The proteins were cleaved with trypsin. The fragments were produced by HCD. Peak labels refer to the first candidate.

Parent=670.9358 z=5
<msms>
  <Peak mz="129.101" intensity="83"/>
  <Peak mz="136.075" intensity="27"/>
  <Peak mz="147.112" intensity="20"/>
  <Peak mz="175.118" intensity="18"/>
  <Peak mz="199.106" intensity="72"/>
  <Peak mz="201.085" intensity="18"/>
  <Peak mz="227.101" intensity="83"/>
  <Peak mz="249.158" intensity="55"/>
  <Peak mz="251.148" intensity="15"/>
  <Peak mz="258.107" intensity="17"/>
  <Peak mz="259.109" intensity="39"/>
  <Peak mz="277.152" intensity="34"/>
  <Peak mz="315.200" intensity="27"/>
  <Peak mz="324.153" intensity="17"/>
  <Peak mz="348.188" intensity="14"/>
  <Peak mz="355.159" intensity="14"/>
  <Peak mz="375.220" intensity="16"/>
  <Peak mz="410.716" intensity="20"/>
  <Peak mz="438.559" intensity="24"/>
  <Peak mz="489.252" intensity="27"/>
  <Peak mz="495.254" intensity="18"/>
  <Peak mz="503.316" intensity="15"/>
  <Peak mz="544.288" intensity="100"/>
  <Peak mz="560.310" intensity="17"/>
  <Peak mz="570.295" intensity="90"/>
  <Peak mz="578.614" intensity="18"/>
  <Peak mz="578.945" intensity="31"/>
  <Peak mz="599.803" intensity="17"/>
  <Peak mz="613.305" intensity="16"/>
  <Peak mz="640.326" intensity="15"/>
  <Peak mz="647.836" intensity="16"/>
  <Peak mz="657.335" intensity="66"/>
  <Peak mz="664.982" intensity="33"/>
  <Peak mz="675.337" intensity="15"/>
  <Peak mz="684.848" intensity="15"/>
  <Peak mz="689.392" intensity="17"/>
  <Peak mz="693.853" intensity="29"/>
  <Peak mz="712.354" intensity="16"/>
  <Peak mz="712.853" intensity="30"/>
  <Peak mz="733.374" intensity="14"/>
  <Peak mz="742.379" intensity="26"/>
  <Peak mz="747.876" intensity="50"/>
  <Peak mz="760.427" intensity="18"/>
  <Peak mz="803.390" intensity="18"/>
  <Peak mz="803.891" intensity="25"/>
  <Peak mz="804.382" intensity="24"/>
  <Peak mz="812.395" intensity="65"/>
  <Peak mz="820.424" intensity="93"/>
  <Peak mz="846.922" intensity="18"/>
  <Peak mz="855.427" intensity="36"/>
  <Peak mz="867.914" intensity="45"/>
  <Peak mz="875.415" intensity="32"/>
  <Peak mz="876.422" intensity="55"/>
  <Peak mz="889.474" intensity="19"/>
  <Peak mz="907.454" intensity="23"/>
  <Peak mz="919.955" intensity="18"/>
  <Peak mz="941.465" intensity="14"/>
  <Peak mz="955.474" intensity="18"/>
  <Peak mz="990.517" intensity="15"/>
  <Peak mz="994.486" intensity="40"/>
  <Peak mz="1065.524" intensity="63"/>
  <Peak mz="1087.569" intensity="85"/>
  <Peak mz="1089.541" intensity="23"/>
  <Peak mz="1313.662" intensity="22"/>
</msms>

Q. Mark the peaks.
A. y1-H2O = 129.101 | y1 = 147.112 | internal EPP = 324.153 | internal PEQ = 355.159 | y3 = 375.220 | y11 3+ = 438.559 | b13 3+ = 495.254 | y4 = 503.316 | y9 2+ = 544.288 | y10-H2O 2+ = 599.803 | b16 3+ = 613.305 | b6-H2O = 640.326 | y11 2+ = 657.335 | b12-H2O 2+ = 684.848 | y5 = 689.392 | b12 2+ = 693.853 | b19 3+ = 712.354 | y12-H2O 2+ = 712.853 | b13-H2O 2+ = 733.374 | b13 2+ = 742.379 | y6 = 760.427 | y14-H2O 2+ = 812.395 | b15 2+ = 855.427 | y7 = 889.474 | y8 = 990.517 | y9 = 1087.569 | y11 = 1313.662

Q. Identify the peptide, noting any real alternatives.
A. ETVKAEVKKEDEPPEQAEPEPTEAWKVEK
Estimated confidence: near certain

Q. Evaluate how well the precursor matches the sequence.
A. m/z (calc) = 670.9386; error = -4.2 ppm.

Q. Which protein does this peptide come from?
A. Protein 4.1 (EPB41, P11171), residues 590 to 618.

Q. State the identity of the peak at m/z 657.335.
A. The peak at m/z 657.335 comes from y11 2+, that is, the last 11 residues (PEPTEAWKVEK), charge 2+.

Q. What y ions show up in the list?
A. y1, y3, y4, y5, y6, y7, y8, y9 and y11.